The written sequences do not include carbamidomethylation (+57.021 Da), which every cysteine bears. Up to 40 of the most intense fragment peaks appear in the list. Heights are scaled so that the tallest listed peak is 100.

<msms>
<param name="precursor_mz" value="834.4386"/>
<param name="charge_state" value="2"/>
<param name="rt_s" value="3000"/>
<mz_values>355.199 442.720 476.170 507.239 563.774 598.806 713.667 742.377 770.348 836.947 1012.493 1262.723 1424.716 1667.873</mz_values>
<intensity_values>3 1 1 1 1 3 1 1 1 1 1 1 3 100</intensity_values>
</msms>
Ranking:
  M(ox)E(-h2o)FPAPVIEIAVEPK - very weak
Assigned peaks: 1667.873 precursor | 1424.716 b(13) | 355.199 y(3)-H2O | 770.348 b(7) | 1012.493 b(9) | 1262.723 y(12)

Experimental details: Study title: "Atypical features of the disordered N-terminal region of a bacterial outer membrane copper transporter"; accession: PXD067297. Taxonomy: Caulobacter vibrioides NA1000. Periplasmic/OM extraction with Zwittergent, FASP digestion with trypsin or trypsin/Glu-C, nanoElute C18 column, timsTOF Pro PASEF, Mascot search. The sample: strain: NA1000; medium: PYE. Protease for the digest: trypsin. MS used: timsTOF Pro.